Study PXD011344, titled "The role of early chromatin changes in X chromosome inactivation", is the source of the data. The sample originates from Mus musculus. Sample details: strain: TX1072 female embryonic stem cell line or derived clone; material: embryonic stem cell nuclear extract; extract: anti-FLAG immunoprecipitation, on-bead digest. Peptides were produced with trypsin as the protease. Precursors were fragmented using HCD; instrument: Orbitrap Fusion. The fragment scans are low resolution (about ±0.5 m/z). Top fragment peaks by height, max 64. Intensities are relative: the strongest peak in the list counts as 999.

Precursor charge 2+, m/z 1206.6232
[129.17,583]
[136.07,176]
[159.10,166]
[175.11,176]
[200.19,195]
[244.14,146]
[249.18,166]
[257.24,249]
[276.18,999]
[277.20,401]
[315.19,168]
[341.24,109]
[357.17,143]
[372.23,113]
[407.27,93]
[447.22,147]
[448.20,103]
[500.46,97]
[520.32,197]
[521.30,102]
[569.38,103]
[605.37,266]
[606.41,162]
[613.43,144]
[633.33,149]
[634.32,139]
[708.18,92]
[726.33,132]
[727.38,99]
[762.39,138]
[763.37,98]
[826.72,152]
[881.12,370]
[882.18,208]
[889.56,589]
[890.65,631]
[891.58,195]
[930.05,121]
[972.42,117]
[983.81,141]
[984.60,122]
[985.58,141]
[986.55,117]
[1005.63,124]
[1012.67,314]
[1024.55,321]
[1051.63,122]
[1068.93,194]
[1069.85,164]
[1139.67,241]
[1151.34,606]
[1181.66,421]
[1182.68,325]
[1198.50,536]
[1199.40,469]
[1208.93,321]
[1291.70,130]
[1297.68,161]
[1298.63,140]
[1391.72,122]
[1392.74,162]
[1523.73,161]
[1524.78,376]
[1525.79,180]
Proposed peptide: YLIGWKKPEGTINSVGFMDTR 99%
Modified residues: none
Molecular formula: C110H170N28O31S
Theoretical neutral mass: 2411.2308 Da
Protein: Signal-induced proliferation-associated 1-like protein 1 (Sipa1l1, Q8C0T5)
Annotation: y2+ 276.18, y16++ 890.65, b7+ 889.56, p-NH3++ 1198.50, a5+ 605.37, y10+ 1139.67, y1+ 175.11, a2+ 249.18, imm. W 159.10, y14+ 1523.73, y12+ 1297.68, y15++ 826.72, b5+ 633.33, b4+ 447.22, y17++ 983.81, y12+ isotope 1298.63, y14++ 762.39, y6+ 726.33, b3-H2O+ 372.23